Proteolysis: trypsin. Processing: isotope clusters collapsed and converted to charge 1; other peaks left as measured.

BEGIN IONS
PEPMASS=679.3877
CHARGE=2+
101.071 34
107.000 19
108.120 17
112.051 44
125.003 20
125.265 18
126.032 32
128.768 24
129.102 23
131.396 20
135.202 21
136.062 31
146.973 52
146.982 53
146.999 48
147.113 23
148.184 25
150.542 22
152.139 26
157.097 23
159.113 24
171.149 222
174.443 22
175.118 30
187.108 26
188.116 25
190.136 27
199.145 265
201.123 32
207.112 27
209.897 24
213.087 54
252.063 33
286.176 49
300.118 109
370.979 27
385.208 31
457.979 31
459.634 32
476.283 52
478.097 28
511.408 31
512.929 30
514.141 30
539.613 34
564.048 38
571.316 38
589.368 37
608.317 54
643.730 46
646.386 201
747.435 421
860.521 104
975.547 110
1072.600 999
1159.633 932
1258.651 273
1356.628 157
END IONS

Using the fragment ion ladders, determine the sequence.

Precursor neutral mass is 1356.761 Da (m/z 679.3877, charge state 2+).

y series (read from the C-terminus; start 19.018, water plus a proton):
y1 175.118: +156.100 = R
y? 476.283: +301.165 = an unread stretch
y? 589.368: +113.085 = L/I
y? 646.386: +57.018 = G
y? 747.435: +101.049 = T
y? 860.521: +113.086 = L/I
y? 975.547: +115.026 = D
y? 1072.600: +97.053 = P
y? 1159.633: +87.033 = S
MH+ minus the last y ion: 198.14 = a gap consistent with V + V

Stepping through the b ions from the N-terminus, beginning from a proton (1.007):
b2 199.145: +198.138 = a gap consistent with V + V
b3 286.176: +87.031 = S

From these steps alone: {198.138}SPDLTGL{301.165}R. Any L could be I.

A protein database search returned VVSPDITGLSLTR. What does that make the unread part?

198.138 = VV (calculated 198.137)
301.165 = SLT (calculated 301.164)
Peptide mass: 1356.761 Da (calculated).

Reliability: firm
Explained peaks:
* 159.113 = internal VS-CO
* 171.149 = a2
* 175.118 = y1
* 187.108 = internal VS
* 199.145 = b2
* 201.123 = internal LS
* 213.087 = internal PD
* 286.176 = b3
* 300.118 = internal SPD
* 476.283 = y4
* 571.316 = y11-H2O 2+
* 589.368 = y5
* 646.386 = y6
* 747.435 = y7
* 860.521 = y8
* 975.547 = y9
* 1072.600 = y10
* 1159.633 = y11